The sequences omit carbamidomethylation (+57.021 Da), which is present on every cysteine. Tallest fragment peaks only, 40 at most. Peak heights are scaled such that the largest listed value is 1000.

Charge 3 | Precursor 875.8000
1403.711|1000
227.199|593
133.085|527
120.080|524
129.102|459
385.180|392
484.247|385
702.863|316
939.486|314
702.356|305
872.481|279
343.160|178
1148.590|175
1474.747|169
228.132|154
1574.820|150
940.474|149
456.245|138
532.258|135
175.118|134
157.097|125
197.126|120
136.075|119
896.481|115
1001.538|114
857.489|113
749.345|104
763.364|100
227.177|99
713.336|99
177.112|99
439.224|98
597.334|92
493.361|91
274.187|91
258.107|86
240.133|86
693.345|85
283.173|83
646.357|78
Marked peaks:
m/z 175.118: y1 +R
m/z 274.187: y2 +V
m/z 872.481: y7
m/z 1148.590: y9 +FE
m/z 1403.711: y12 +PGT
m/z 702.356: y12^2
m/z 1474.747: y13 +A
m/z 157.097: b1 +[+43.0058]-I
m/z 385.180: b3 +NN
m/z 484.247: b4 +V
m/z 597.334: b5 +I
m/z 939.486: b8 +DNL
m/z 129.102: a1
m/z 228.132: internal NL
m/z 343.160: internal IDN
m/z 456.245: internal IDNL
m/z 120.080: immonium F
m/z 702.863: y12^2 M+1
Possible identities: {"[+43.0058]-INNVIDNLIVAPGTFEVQIEEVR": "99%"}
Monoisotopic mass: 2624.3810 Da | Mass error: -1.1 ppm | Backbone bonds with an ion: 11 of 22 | Neutral mass: 2624.378 Da

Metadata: The sample material stems from Homo sapiens. Digestion enzyme: trypsin. The method of fragmentation was HCD.